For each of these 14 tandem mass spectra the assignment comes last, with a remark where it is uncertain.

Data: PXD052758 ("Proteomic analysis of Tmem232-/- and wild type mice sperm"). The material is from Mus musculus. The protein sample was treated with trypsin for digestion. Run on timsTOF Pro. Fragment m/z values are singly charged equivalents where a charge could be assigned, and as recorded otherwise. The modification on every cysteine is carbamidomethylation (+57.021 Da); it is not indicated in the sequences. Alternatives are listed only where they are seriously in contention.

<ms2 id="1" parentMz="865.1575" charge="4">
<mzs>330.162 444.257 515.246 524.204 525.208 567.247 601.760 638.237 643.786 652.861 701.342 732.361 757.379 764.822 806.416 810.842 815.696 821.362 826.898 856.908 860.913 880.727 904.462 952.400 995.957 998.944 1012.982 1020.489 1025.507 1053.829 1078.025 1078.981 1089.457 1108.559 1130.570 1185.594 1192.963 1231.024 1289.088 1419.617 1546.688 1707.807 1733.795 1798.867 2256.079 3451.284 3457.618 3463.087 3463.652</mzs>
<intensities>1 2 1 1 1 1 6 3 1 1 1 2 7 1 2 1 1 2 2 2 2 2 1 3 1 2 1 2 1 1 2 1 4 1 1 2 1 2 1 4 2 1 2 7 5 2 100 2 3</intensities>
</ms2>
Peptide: [Delta:H(2)C(2)]-EGSSHNWQHITDQIGMFCFTGLKPEQVER - 0.35
Labelled peaks: b5+ 524.204, b10++ 601.760, b11-NH3++ 643.786, y12++ 732.361, y6+ 757.379, b13-H2O++ 764.822, b14-H2O++ 821.362, precursor-NH3++++ 860.913, b8+ 952.400, y17++ 1020.489, y18++ 1078.025, b9+ 1089.457, b13+ 1546.688, y15+ 1798.867, y19+ 2256.079, precursor+ 3457.618

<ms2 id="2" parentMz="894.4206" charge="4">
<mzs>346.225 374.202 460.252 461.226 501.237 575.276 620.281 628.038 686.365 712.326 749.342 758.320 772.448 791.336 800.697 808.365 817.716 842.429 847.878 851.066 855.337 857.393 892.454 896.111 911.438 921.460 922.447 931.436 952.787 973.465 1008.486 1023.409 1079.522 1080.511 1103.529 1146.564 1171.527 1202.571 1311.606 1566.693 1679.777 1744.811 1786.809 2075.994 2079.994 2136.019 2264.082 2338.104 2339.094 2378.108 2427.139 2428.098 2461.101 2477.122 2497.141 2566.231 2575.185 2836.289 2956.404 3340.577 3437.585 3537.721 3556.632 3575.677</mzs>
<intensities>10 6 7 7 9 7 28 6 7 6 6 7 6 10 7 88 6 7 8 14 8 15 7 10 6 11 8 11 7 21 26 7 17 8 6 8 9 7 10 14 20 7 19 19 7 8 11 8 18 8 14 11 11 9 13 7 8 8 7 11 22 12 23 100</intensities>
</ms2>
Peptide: HPQILDHCFYQGSIIHEFDSAASISTCN[Deamidated]GLR - 0.85
Modified residues: deamidation on N28
Calculated monoisotopic mass: 3573.6405 Da
Error: +3.6 ppm
Labelled peaks: y4+ 460.252, y8++ 461.226, b8++ 501.237, y5+ 620.281, b6-H2O+ 686.365, y7-NH3+ 791.336, y7+ 808.365, y8+ 921.460, y17-NH3++ 931.436, y9+ 1008.486, y10+ 1079.522, b18-NH3++ 1103.529, b10+ 1311.606, b13-NH3+ 1566.693, b14-NH3+ 1679.777, b17+ 2075.994, y20+ 2136.019, y21+ 2264.082, b19+ 2338.104, b19+ isotope 2339.094, y22+ 2427.139, b25-H2O+ 2836.289, y29+ 3340.577, y30+ 3437.585

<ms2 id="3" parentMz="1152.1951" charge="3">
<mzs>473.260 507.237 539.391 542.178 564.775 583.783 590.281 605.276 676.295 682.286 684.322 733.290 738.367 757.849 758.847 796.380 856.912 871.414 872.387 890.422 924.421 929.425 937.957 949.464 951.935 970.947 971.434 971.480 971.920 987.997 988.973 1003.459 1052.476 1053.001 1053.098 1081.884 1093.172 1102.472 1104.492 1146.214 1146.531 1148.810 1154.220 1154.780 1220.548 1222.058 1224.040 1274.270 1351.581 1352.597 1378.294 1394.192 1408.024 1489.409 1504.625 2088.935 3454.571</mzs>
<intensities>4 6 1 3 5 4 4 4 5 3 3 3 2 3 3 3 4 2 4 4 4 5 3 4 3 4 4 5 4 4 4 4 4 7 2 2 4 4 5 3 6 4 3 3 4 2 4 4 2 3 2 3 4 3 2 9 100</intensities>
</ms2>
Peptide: LCMAALSHQPQ[Deamidated]EFPTYVEPTNDEICEAFR - 0.15 / LCMAALSHQPQEFPTYVEPTNDEICEAFR selected as M+1 - 0.15 / LCMAALSHQ[Deamidated]PQEFPTYVEPTNDEICEAFR - 0.05
Labelled peaks (best match): y11++ 676.295, y5+ 682.286, b13++ 757.849, y7+ 924.421, b16-H2O++ 929.425, y16++ 970.947, b18++ 1052.476, precursor-NH3+++ 1146.531, b11-H2O+ 1220.548, y20++ 1222.058, y11+ 1351.581

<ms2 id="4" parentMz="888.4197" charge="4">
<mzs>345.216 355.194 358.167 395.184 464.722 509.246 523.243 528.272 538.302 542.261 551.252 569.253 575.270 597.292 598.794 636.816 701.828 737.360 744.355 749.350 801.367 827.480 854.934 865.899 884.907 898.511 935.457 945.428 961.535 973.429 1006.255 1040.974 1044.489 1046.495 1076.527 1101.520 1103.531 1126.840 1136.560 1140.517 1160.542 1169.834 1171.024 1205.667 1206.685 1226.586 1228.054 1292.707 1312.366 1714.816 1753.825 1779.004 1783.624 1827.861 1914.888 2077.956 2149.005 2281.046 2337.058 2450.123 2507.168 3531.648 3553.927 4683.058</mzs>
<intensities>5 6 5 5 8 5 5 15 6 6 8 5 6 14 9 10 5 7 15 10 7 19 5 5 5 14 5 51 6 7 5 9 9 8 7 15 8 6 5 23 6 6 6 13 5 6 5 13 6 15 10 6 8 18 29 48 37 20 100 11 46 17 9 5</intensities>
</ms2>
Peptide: unidentified

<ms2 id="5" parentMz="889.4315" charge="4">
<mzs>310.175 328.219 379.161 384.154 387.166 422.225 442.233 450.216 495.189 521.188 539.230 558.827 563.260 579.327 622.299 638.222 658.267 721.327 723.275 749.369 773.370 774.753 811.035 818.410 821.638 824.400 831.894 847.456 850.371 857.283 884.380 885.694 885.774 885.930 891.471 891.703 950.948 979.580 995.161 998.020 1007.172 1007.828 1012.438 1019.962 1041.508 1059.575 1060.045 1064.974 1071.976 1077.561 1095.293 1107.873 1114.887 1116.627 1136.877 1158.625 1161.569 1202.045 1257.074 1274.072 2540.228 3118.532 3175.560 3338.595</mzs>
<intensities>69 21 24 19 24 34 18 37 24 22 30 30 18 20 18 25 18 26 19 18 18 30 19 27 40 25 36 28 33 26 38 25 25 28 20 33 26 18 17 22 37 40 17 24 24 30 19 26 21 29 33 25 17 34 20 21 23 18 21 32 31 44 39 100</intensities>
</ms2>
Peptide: NTYGTGCFLLCNTGQKCVFSEHGLLTTLAYK selected as M+1 - 0.75
Labelled peaks: y2+ 310.175, b3+ 379.161, y10++ 558.827, y9+ 979.580, y17++ 998.020, y10+ 1116.627, y22+ 2540.228, y27+ 3118.532, y28+ 3175.560, y29+ 3338.595

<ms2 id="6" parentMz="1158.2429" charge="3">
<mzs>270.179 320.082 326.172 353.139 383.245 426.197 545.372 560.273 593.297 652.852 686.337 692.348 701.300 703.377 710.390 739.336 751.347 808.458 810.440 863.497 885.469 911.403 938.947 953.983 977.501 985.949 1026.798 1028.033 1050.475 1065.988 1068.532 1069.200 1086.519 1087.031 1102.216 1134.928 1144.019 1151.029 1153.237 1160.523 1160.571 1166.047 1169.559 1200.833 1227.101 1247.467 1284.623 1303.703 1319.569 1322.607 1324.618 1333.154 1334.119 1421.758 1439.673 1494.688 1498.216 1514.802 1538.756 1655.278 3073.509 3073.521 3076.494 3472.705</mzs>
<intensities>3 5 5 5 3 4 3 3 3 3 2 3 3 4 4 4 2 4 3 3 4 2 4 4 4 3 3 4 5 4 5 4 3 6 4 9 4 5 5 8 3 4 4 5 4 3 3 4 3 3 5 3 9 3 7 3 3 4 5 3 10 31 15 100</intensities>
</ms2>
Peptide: not identified

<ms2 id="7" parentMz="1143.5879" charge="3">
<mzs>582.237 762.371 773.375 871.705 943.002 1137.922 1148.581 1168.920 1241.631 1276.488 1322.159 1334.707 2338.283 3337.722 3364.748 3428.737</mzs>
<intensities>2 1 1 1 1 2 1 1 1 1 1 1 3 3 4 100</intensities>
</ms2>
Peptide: M[Oxidation]TVYLHSEN[Deamidated]GILGLGPFPLKNEVDADVINAGK - 0.15 / M[Oxidation]TVYLHSENGILGLGPFPLKN[Deamidated]EVDADVINAGK - 0.10 / M[Oxidation]TVYLHSENGILGLGPFPLKNEVDADVIN[Deamidated]AGK - 0.10
Too few site-determining ions to place the modification firmly.
Labelled peaks (best match): b14++ 773.375, precursor-NH3+++ 1137.922, y26++ 1334.707, precursor+ 3428.737

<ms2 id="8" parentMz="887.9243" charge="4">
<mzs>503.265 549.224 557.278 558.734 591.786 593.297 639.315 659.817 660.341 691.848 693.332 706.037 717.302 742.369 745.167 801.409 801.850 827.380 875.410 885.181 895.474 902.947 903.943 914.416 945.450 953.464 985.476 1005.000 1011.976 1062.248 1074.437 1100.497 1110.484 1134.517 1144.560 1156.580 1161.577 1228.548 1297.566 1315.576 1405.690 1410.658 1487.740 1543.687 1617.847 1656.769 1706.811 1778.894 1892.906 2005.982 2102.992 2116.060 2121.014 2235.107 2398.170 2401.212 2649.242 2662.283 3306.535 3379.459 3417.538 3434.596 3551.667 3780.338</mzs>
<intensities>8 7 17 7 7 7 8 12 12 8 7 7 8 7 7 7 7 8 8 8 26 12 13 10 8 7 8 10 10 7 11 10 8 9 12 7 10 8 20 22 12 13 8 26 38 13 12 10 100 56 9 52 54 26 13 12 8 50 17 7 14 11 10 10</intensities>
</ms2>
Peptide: IESSSSHVSEGQSLDLN[Deamidated]CLVSGQTHPQISWHK - 0.75 / IESSSSHVSEGQSLDLNCLVSGQTHPQISWHK selected as M+1 - 0.10
Labelled peaks (best match): y4+ 557.278, y15+++ 593.297, b8+ 827.380, y7+ 895.474, b9+ 914.416, b11+ 1100.497, b12+ 1228.548, b13-H2O+ 1297.566, b13+ 1315.576, y12+ 1405.690, b14-H2O+ 1410.658, y13-NH3+ 1487.740, b15+ 1543.687, y14+ 1617.847, b16+ 1656.769, y16+ 1892.906, y17+ 2005.982, y18-H2O+ 2102.992, y18+ 2121.014, y30+ 3306.535, y31-H2O+ 3417.538

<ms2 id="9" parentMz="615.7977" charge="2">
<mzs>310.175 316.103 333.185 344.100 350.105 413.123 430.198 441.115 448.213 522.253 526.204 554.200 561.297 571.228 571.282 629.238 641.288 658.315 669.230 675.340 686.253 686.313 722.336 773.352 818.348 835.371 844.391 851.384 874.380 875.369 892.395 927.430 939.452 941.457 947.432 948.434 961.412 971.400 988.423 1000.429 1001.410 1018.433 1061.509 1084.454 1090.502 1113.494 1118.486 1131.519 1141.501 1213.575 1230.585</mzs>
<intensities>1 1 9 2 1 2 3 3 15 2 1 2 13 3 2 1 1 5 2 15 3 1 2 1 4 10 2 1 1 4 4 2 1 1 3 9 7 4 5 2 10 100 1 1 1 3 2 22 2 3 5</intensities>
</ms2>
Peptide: VIGS[Dehydrated]GCNLDSAR - 0.90
Modified residues: dehydration on S4
Calculated monoisotopic mass: 1229.5823 Da
Error: -1.2 ppm
Labelled peaks: y3+ 333.185, internal-GS[Dehydrated]GC 344.100, y4-H2O+ 430.198, y4+ 448.213, y5+ 561.297, y6-NH3+ 658.315, y6+ 675.340, y7-NH3+ 818.348, y7+ 835.371, y8-H2O+ 874.380, y8-NH3+ 875.369, y8+ 892.395, y9+ 961.412, y10-H2O+ 1000.429, y10-NH3+ 1001.410, y10+ 1018.433, y11+ 1131.519, precursor+ 1230.585

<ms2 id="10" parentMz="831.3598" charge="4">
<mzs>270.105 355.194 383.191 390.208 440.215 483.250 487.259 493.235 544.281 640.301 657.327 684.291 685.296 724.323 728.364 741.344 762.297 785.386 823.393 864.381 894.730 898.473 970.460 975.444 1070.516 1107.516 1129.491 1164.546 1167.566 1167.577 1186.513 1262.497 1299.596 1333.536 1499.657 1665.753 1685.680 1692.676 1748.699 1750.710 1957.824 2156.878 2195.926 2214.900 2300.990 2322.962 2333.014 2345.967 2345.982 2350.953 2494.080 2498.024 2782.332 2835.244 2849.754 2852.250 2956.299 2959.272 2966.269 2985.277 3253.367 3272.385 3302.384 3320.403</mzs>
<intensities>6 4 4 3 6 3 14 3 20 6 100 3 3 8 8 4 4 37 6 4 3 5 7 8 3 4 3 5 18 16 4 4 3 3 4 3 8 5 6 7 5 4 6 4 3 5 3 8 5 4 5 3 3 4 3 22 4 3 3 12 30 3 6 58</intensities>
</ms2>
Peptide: RWECTNKPCMGACVAYGDGHFVTFDGER selected as M+2 - 0.90
Modified residues: only the fixed ones
Calculated monoisotopic mass: 3319.4056 Da
Labelled peaks: y6+ 724.323, y7+ 823.393, y8+ 970.460, b7+ 975.444, y9+ 1107.516, y10+ 1164.546, y13+ 1499.657, b14+ 1750.710, y18+ 1957.824, b18+ 2156.878, a20+ 2322.962, y21+ 2345.967, b20+ 2350.953, b21+ 2498.024, precursor+ 3320.403

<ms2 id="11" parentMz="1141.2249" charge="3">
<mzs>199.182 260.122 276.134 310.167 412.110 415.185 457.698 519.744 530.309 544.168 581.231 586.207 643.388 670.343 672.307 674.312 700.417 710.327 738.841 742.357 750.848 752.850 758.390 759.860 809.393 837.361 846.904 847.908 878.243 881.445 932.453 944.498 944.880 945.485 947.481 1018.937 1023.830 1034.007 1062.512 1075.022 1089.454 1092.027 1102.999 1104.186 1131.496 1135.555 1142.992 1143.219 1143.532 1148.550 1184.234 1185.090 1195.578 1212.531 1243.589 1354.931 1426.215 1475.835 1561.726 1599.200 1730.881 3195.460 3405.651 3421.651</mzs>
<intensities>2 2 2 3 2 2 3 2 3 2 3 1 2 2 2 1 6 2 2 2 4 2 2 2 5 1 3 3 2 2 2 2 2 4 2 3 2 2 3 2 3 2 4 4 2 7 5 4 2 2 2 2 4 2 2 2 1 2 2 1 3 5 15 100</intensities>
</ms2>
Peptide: ILESQSSSSHLADYVLYNNDGLAEN[Deamidated]GIFHVK - 0.85
Modified residues: deamidation on N25
Calculated monoisotopic mass: 3420.6474 Da
Error: +1.6 ppm
Labelled peaks: a2+ 199.182, b10-H2O++ 519.744, y4+ 530.309, y5+ 643.388, y6+ 700.417, b14-H2O++ 750.848, b14++ 759.860, b15++ 809.393, y8+ 944.498, b17++ 947.481, y18++ 1034.007, precursor-NH3+++ 1135.555, b22-NH3++ 1195.578, y22-NH3++ 1243.589, b16+ 1730.881, y29+ 3195.460, precursor+ 3421.651

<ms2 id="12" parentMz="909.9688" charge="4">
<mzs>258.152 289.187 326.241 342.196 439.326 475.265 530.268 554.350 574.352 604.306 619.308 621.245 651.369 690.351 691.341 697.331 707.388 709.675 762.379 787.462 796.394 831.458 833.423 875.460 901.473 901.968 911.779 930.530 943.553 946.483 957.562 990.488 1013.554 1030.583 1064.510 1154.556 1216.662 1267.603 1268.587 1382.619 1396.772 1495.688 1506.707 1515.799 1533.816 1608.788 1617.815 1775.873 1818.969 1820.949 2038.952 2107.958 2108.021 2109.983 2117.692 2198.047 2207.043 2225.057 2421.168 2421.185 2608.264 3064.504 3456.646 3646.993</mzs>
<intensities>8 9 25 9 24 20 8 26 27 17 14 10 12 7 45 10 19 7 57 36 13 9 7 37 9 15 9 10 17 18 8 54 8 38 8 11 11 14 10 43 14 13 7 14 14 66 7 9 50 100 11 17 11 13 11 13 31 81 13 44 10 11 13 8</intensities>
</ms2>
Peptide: no peptide assigned

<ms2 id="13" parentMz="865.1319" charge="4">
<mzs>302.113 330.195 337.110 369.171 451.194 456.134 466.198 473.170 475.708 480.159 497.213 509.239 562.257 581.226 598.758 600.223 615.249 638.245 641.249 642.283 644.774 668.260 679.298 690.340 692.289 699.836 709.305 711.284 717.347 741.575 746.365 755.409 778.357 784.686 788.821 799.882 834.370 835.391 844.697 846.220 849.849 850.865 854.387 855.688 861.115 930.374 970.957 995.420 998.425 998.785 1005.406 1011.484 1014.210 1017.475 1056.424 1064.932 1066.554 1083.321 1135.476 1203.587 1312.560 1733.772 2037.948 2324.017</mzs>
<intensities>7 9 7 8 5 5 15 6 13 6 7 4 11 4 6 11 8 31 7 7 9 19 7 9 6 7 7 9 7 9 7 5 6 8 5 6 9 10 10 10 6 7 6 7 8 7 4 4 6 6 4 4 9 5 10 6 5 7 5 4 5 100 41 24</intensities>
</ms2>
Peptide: HAEQN[Deamidated]GPVDGQGDNPGSQAAEHGADTAVPSDGDKK - 0.90
Modified residues: deamidation on N5
Calculated monoisotopic mass: 3456.5050 Da
Error: -1.9 ppm
Labelled peaks: internal-N[Deamidated]GPV 369.171, b4+ 466.198, b5+ 581.226, b6+ 638.245, b13-H2O++ 644.774, y14-H2O++ 690.340, y7+ 746.365, b8+ 834.370, y20++ 970.957, y12+ 1203.587, y27++ 1312.560, y21+ 2037.948, y24+ 2324.017

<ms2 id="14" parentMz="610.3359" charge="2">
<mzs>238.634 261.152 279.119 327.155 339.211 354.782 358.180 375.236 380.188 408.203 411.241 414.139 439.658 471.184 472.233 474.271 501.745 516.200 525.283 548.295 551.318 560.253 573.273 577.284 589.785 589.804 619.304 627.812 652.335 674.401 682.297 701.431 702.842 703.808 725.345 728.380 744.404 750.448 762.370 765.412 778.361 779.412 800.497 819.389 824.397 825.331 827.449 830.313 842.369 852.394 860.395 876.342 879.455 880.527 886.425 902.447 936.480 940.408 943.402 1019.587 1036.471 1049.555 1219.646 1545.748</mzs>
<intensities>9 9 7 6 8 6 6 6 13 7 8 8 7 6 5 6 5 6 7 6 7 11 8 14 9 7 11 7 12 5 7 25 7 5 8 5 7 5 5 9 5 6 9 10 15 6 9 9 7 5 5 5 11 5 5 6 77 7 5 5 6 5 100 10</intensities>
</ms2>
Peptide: GLIGNLYLN[Deamidated]NK - 0.60 / GLIGNLYLNN[Deamidated]K - 0.35
Too few site-determining ions to place the modification firmly.
Labelled peaks (best match): y2+ 261.152, y4-NH3+ 472.233, y9++ 525.283, b6-NH3+ 551.318, y5+ 652.335, y6+ 765.412, y7+ 879.455, y8+ 936.480, y9+ 1049.555